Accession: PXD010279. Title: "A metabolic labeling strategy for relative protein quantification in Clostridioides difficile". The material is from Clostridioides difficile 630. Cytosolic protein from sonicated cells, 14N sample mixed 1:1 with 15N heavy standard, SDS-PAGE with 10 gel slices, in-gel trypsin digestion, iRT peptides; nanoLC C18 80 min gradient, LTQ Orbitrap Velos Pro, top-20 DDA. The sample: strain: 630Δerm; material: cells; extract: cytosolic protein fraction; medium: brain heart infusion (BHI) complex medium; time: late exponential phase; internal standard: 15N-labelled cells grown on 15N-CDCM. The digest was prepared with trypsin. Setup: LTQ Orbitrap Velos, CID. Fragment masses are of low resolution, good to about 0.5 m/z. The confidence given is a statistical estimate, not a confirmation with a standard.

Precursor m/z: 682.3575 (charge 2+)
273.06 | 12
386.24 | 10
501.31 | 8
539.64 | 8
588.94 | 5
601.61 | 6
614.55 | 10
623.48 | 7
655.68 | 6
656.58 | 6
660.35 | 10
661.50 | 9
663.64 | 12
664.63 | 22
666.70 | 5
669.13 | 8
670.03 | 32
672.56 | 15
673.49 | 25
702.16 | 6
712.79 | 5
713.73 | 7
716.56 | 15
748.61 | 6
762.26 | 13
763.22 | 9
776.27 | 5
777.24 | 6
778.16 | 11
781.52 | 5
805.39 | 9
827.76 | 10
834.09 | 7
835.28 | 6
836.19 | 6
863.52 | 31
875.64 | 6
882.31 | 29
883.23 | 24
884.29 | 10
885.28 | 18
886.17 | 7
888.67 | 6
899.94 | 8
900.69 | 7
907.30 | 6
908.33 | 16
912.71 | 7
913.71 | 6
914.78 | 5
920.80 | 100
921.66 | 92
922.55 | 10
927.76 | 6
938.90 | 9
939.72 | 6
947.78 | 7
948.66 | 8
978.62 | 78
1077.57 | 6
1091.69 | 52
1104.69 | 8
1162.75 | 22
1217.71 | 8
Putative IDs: {"NSALDFDDLILK": "very strong, 99%"}
Modifications: none | Theoretical neutral mass: 1362.7031 Da | Error: -1.9 ppm | Matched intensity: 29% | Bonds covered: 8 of 11 | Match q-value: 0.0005 | Protein match: ATP-dependent DNA helicase PcrA (pcrA, Q18D66) | Residues: 182-193 | Protein's organism: Clostridioides difficile | Order not fixed by the main ion series: N1-S2, D8-I10
Assigned peaks: 601.61 is y(5), 716.56 is y(6), 863.52 is y(7), 978.62 is y(8), 1091.69 is y(9), 1162.75 is y(10), 273.06 is b(3), 386.24 is b(4), 501.31 is b(5), 1104.69 is b(10), 1217.71 is b(11), 673.49 is precursor-H2O(2+)